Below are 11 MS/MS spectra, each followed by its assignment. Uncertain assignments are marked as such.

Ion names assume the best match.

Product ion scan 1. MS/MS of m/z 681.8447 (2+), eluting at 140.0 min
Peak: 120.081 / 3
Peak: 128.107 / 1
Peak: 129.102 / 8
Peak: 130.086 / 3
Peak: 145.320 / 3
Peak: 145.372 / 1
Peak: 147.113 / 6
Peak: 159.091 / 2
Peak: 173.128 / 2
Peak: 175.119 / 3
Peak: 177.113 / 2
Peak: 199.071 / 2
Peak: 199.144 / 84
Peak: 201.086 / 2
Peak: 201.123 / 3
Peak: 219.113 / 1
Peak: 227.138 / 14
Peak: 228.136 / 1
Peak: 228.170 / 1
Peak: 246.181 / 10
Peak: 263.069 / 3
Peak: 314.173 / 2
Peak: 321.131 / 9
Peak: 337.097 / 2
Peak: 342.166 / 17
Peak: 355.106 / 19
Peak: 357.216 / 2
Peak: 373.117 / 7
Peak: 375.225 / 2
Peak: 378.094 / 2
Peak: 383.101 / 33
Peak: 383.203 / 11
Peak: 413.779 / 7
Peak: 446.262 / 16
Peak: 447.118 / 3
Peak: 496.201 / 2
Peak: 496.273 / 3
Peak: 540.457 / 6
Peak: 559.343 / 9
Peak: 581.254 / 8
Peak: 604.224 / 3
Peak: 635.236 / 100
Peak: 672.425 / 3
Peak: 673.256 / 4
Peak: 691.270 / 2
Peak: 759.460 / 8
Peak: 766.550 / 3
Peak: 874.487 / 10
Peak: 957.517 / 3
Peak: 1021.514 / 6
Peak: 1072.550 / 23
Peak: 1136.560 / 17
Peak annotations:
y1 147.113
y2 246.181
y3 375.225
y4 446.262
y5 559.343
y6 672.425
y7 759.460
y8 874.487
y9 1021.514
y10 1136.560
b2 227.138
b3 342.166
b5 604.224
b6 691.270
y1-18 129.102
y1-17 130.086
y2-18 228.170
y3-18 357.216
y9-64 957.517
y10-64 1072.550
b6-18 673.256
a2 199.144
a3 314.173
int SI-28 173.128
int AE 201.086
int SI 201.123
int DM[Oxidation] 263.069
int DM[Oxidation]D 378.094
Candidate peptides:
1. [Delta:H(2)C(2)]-SLDM[Oxidation]DSIIAEVK, probability 80%
Neutral mass: 1361.675 Da

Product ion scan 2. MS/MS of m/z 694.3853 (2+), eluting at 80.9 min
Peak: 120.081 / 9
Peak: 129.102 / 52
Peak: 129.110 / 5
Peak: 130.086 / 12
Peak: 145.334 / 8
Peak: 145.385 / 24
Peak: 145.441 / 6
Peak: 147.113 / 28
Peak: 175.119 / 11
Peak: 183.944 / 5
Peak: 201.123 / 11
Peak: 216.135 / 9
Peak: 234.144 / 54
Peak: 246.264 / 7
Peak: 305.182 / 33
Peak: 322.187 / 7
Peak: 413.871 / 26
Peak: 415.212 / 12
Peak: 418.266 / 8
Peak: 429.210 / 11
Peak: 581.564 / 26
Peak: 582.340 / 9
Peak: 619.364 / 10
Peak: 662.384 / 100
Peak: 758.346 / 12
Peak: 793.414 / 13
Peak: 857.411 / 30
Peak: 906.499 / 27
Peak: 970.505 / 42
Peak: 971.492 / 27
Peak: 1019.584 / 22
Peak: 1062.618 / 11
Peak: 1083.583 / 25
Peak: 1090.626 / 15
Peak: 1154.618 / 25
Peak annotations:
y1 147.113
y2 234.144
y3 305.182
y4 418.266
y8 906.499
b6 758.346
b7 857.411
b7^2+ 429.210
b8 970.505
b9 1083.583
b10 1154.618
y1-18 129.102
y1-17 130.086
y2-18 216.135
b7-64 793.414
b9-64 1019.584
b10-64 1090.626
p-64^2+ 662.384
Candidate peptides:
1. [Delta:H(2)C(2)]-VRAEM[Oxidation]EVLLASK, probability 80%
Neutral mass: 1386.756 Da

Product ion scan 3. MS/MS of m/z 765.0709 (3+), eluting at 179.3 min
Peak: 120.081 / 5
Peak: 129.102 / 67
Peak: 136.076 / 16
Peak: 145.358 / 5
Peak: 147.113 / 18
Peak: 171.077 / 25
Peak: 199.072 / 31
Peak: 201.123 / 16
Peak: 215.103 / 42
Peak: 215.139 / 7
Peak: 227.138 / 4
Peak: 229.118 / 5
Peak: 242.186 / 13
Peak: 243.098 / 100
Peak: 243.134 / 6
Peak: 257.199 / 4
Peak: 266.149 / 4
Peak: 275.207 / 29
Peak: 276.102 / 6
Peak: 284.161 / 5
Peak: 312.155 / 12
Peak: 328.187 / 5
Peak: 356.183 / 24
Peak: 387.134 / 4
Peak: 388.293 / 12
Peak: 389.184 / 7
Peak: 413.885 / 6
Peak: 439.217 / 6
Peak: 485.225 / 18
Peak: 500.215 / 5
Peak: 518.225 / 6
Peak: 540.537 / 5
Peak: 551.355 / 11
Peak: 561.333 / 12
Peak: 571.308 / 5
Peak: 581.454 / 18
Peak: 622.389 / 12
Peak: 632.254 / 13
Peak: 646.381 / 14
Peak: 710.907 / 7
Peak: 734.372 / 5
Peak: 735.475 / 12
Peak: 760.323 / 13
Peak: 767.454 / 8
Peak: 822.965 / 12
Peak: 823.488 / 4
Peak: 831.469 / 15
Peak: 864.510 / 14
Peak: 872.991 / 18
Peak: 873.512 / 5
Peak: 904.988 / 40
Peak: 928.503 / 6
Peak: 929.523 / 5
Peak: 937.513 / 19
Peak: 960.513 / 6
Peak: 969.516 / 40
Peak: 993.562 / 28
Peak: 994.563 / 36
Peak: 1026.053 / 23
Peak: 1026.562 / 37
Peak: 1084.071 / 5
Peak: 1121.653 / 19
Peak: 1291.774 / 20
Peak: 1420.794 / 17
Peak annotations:
y1 147.113
y2 275.207
y3 388.293
y4 551.355
y5 622.389
y6 735.475
y7 864.510
y8 993.562
y9 1121.653
y9^2+ 561.333
y11 1291.774
y11^2+ 646.381
y12 1420.794
y12^2+ 710.907
y13^2+ 767.454
y14^2+ 831.469
y15^2+ 904.988
y16^2+ 969.516
y17^2+ 1026.053
b2 243.098
b3 356.183
b4 485.225
b5 632.254
b6 760.323
y1-18 129.102
y2-18 257.199
y14-17^2+ 822.965
y15-64^2+ 872.991
y16-64^2+ 937.513
y16-18^2+ 960.513
a2 215.103
a3 328.187
int DL-28 201.123
int LE-28 215.139
int DL 229.118
int LK 242.186
int LE 243.134
int M[Oxidation]Q 276.102
int M[Oxidation]QI 389.184
int LEM[Oxidation]Q 518.225
imm. Y 136.076
y17^2+ isotope 1026.562
Candidate peptides:
1. [Delta:H(2)C(2)]-TDLEM[Oxidation]QIEGLKEELAYLKK, probability 85%
Modified residues: an acetaldehyde adduct on the N-terminus and oxidation on M5
Precursor error: -0.6 ppm
Protein's organism: Homo sapiens
Neutral mass: 2292.191 Da
Stretches of unproven order: T1-D2, G9-L10

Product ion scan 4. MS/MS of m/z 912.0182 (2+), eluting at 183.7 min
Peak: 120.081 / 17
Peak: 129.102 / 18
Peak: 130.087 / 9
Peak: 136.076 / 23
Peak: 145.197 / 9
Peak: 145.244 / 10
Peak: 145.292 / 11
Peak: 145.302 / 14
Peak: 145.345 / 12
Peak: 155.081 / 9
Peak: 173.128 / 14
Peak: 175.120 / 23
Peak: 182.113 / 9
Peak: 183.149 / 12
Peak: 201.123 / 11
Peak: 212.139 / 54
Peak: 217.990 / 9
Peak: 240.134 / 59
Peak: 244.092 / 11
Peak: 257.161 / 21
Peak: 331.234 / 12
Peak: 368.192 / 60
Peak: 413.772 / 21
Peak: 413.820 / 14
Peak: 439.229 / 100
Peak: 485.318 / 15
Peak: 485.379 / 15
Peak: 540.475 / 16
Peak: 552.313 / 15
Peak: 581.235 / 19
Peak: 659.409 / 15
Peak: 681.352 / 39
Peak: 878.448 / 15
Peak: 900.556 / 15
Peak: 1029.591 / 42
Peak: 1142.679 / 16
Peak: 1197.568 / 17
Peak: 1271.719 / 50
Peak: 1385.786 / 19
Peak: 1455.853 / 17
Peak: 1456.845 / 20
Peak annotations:
y3 331.234
y6 659.409
y8 900.556
y9 1029.591
y10 1142.679
y11 1271.719
y13 1455.853
b2 240.134
b3 368.192
b4 439.229
b5 552.313
b6 681.352
y1-18 129.102
y1-17 130.087
a2 212.139
y13 isotope 1456.845
Candidate peptides:
1. [Delta:H(2)C(2)]-NVQALEIELQSQLALK, probability 90%
Modified residues: an acetaldehyde adduct on the N-terminus
Precursor error: +1.0 ppm
Protein's organism: Homo sapiens
Neutral mass: 1822.022 Da
Stretches of unproven order: N1-V2, L9-Q10, S11-L13, A14-K16

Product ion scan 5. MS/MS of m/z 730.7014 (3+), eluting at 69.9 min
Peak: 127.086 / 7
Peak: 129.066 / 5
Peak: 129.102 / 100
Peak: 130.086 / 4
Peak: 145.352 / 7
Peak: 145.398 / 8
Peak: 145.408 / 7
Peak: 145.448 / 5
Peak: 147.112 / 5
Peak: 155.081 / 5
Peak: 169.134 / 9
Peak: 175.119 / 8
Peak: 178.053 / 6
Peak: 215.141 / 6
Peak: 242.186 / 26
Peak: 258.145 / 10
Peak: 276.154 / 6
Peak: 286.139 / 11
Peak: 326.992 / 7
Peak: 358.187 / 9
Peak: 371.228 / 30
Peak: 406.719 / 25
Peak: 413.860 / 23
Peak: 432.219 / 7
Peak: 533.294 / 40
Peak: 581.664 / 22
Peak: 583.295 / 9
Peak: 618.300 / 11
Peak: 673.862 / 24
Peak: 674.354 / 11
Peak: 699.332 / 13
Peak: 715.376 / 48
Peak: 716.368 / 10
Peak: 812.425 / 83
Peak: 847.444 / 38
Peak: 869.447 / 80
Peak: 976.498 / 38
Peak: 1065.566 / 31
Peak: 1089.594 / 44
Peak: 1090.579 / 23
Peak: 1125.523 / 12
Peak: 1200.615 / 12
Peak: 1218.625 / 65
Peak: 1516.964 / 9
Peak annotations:
y1 175.119
y4 432.219
y7 715.376
y7^2+ 358.187
y8 812.425
y8^2+ 406.719
y9 869.447
y11 1065.566
y11^2+ 533.294
b2 129.066
b13 1125.523
int GEV 286.139
Candidate peptides:
1. GAP[Oxidation]GKDGEVGPSGPVGPP[Oxidation]GLAGER, probability 35%
Neutral mass: 2189.082 Da

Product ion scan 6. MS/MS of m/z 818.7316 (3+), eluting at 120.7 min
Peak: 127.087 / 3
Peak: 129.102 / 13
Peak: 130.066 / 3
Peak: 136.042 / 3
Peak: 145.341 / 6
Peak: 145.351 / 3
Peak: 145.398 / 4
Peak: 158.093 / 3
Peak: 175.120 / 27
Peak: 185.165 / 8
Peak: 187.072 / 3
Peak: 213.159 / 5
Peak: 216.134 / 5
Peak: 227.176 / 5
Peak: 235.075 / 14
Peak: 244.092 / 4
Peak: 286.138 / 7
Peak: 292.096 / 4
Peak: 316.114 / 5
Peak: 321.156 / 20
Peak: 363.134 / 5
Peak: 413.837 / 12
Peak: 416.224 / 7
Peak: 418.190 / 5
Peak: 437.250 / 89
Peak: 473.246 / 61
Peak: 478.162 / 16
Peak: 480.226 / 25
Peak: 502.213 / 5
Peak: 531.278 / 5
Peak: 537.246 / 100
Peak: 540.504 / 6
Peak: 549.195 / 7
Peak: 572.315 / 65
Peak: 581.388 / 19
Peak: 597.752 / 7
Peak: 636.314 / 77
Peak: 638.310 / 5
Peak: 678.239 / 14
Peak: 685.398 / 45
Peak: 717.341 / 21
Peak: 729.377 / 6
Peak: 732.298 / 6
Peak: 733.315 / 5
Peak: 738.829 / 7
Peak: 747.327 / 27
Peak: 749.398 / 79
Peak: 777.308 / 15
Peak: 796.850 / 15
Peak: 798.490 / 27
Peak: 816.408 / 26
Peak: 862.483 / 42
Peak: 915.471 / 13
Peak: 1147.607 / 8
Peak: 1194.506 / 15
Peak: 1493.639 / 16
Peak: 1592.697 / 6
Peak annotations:
y1 175.120
y4 480.226
y5 537.246
y6 636.314
y7 749.398
y8 862.483
y11 1147.607
b2 235.075
b3 363.134
b4 478.162
b5 549.195
b6 678.239
b7 777.308
b11 1194.506
b11^2+ 597.752
b14 1493.639
b14^2+ 747.327
b15 1592.697
b15^2+ 796.850
y1-17 158.093
y4-64 416.224
y5-64 473.246
y6-64 572.315
y7-64 685.398
int VI-28 185.165
int DA 187.072
int VI 213.159
int SK 216.134
int IL 227.176
int QD 244.092
int DIG 286.138
int M[Dioxidation]Q 292.096
int DAE 316.114
Candidate peptides:
1. AM[Dioxidation]QDAEVSKSDIGEVILVGGM[Oxidation]TR, probability 85%
Modified residues: dioxidation on M2 and oxidation on M21
Precursor error: -2.0 ppm
Protein's organism: Homo sapiens
Neutral mass: 2453.173 Da
Stretches of unproven order: A1-M2, S8-D11, G13-E14, G20-T22

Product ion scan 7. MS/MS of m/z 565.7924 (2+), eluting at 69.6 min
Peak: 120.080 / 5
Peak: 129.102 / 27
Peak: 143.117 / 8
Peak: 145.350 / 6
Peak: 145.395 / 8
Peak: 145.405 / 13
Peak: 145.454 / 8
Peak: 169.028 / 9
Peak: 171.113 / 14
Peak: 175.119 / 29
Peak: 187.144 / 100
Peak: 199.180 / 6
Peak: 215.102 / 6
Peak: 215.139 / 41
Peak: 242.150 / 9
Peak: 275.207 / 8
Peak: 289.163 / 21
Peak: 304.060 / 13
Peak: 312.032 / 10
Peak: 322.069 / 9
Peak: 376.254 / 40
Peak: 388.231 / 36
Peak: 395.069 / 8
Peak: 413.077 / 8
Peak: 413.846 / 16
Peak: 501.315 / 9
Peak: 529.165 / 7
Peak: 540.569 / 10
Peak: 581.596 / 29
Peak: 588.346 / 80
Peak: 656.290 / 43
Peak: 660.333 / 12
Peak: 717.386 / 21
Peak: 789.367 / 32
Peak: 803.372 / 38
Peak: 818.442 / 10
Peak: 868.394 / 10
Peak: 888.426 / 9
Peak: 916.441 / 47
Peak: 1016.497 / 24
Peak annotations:
y2 275.207
y3 376.254
y5 656.290
y7 916.441
b2 215.139
y1-18 129.102
a2 187.144
imm. F 120.080
Candidate peptides:
1. TIIFC[Trioxidation]ETKK, probability 90%
Modified residues: trioxidation on C5
Precursor error: +1.2 ppm
Protein's organism: Homo sapiens
Neutral mass: 1129.570 Da
Stretches of unproven order: T1-I2, I3-F4, C5-E6

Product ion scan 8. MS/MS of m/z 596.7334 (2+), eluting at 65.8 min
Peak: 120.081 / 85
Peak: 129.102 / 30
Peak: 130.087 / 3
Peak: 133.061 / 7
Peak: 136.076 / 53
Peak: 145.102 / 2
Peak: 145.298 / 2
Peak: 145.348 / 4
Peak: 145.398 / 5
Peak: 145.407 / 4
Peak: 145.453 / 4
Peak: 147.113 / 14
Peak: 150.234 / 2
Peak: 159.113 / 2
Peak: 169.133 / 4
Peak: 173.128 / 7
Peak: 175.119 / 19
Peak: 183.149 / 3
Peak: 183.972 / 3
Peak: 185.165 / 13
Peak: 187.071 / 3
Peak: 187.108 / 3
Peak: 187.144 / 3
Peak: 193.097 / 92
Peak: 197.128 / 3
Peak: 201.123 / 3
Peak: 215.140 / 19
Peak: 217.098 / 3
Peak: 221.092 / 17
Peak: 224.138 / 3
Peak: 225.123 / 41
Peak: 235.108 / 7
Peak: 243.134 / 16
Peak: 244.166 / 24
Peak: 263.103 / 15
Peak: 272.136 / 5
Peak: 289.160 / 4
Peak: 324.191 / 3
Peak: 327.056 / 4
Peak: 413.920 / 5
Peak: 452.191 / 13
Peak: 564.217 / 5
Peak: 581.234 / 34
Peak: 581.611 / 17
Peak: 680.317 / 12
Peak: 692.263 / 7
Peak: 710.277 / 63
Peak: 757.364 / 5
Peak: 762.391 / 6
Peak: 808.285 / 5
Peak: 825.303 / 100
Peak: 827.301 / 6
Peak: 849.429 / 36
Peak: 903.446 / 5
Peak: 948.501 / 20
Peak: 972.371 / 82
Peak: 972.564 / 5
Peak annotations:
y1 175.119
y2 289.160
y3 452.191
y4 581.234
y5 710.277
y6 825.303
y7 972.371
b2 221.092
y2-17 272.136
y5-18 692.263
a2 193.097
int FD-28 235.108
int FD 263.103
imm. F 120.081
imm. Y 136.076
Candidate peptides:
1. GYFDEEM[Dioxidation]NR, probability 90%
Modified residues: dioxidation on M7
Precursor error: +1.7 ppm
Neutral mass: 1191.452 Da
Stretches of unproven order: G1-Y2

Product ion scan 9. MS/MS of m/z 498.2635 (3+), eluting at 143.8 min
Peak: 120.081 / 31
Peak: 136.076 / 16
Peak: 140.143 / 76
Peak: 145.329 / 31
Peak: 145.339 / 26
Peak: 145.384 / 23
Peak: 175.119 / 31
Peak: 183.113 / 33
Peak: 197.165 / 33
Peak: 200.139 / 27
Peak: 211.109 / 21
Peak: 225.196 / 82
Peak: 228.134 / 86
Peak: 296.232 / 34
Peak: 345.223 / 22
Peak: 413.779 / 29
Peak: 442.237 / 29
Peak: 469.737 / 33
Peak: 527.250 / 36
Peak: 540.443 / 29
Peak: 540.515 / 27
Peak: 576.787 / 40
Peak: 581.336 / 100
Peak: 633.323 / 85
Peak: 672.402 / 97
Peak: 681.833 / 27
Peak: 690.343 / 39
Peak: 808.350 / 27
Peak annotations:
y1 175.119
y3 345.223
y9^2+ 469.737
y10^2+ 527.250
y11^2+ 576.787
y12^2+ 633.323
y13^2+ 690.343
b2 228.134
y4-17 442.237
y8-17 808.350
y13-17^2+ 681.833
b2-17 211.109
a2 200.139
Candidate peptides:
1. LNLVDLAGSENIGR with a sodium ion in place of a proton (+21.982 Da); the site is not settled, probability 90%
Protein's organism: Homo sapiens
Neutral mass: 1491.769 Da

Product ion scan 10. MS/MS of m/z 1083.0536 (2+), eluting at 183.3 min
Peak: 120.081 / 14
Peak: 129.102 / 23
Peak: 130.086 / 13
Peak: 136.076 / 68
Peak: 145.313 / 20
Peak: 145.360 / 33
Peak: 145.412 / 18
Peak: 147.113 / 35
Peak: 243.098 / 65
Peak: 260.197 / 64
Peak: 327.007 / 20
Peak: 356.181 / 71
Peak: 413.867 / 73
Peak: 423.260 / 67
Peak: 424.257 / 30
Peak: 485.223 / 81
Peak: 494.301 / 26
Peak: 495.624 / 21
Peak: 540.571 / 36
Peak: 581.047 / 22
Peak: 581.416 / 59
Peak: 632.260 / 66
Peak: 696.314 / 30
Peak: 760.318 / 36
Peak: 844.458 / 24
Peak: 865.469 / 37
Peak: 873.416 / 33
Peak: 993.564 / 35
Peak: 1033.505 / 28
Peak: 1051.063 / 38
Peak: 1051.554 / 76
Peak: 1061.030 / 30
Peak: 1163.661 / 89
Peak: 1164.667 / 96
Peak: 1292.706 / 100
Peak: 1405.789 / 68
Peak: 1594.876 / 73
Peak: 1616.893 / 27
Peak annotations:
y1 147.113
y2 260.197
y3 423.260
y4 494.301
y7 865.469
y8 993.564
y10 1163.661
y11 1292.706
y12 1405.789
b2 243.098
b3 356.181
b4 485.223
b5 632.260
b6 760.318
y1-18 129.102
y1-17 130.086
y14-64 1616.893
p-64^2+ 1051.063
imm. Y 136.076
y10 isotope 1164.667
Candidate peptides:
1. [Delta:H(2)C(2)]-TDLEM[Oxidation]QIEGLKEELAYLK, probability 90%
Modified residues: an acetaldehyde adduct on the N-terminus and oxidation on M5
Precursor error: -2.2 ppm
Protein's organism: Homo sapiens
Neutral mass: 2164.093 Da
Stretches of unproven order: T1-D2, G9-L10, E12-L14

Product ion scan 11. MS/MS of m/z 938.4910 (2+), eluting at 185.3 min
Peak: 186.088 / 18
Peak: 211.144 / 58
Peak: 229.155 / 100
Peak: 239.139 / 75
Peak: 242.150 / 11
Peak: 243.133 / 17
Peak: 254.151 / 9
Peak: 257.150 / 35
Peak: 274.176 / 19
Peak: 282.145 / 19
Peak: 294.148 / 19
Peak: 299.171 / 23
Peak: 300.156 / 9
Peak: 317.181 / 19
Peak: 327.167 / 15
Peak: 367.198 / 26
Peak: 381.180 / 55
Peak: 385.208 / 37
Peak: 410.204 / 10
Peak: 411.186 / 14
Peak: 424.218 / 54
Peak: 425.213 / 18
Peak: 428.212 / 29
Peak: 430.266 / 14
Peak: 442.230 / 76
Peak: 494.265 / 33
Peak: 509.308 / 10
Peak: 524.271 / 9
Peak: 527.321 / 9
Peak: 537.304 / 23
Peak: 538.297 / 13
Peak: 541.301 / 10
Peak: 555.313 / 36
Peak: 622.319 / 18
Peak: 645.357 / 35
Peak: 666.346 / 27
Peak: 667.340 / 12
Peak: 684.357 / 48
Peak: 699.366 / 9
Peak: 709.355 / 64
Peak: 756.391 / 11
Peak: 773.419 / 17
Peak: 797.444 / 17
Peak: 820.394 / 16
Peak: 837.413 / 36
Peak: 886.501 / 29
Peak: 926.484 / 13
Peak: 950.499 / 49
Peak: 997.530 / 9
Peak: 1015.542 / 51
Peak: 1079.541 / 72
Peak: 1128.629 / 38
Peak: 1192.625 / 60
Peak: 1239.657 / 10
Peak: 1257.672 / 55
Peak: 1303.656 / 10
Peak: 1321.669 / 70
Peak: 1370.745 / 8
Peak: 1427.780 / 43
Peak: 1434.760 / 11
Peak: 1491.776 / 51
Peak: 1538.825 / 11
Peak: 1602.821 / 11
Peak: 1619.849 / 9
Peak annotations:
y2 294.148
y3 381.180
y4 494.265
y5 622.319
y6 709.355
y7 837.413
y8 950.499
y9 1079.541
y10 1192.625
y11 1321.669
y12 1434.760
y13 1491.776
b2 257.150
b3 385.208
b4 442.230
b5 555.313
b6 684.357
b7 797.444
b8 926.484
y3-64 317.181
y4-64 430.266
y6-64 645.357
y7-64 773.419
y7-17 820.394
y8-64 886.501
y9-64 1015.542
y10-64 1128.629
y11-64 1257.672
y11-18 1303.656
y12-64 1370.745
y13-64 1427.780
b2-18 239.139
b3-18 367.198
b4-18 424.218
b5-18 537.304
b6-18 666.346
a2 229.155
a5 527.321
int QG 186.088
int LQ 242.150
int LE 243.133
int GLE-18 282.145
int LQG 299.171
int GLE 300.156
int QGLE 428.212
Candidate peptides:
1. [Acetyl]-TLQGLEIELQSQLSM[Oxidation]K, probability 40%
2. [Acetyl]-TIQGLEIELQSQLSM[Oxidation]K, probability 40%
The sequence fits with Ile and with Leu.
Neutral mass: 1874.967 Da

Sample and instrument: The sample material stems from Homo sapiens. Proteolysis: trypsin. Instrument used: Q Exactive HF. Fragmentation used: HCD.